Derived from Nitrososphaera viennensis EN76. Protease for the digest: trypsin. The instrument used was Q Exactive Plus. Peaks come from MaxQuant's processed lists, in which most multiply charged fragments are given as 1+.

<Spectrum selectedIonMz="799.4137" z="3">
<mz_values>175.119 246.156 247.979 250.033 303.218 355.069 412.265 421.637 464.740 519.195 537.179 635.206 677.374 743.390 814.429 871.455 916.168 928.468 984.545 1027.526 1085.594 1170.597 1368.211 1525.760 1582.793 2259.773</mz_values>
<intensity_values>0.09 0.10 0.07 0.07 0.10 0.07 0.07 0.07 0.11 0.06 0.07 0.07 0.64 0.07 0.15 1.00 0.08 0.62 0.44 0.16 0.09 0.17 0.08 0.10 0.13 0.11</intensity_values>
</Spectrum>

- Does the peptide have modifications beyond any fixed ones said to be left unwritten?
  Modifications to report: none.

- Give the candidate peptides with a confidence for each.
  GRVVMEAGQVAQDALGHGQFVAR
How sure: very high, 99%

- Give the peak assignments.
  y1 at 175.12, y2 at 246.16, b4 at 412.27, b9 2+ at 464.74, y6 at 677.37, b7 at 743.39, y7 at 814.43, y8 at 871.46, b9 at 928.47, y9 at 984.55, b10 at 1027.53, y11 at 1170.60, b15 at 1525.76, b16 at 1582.79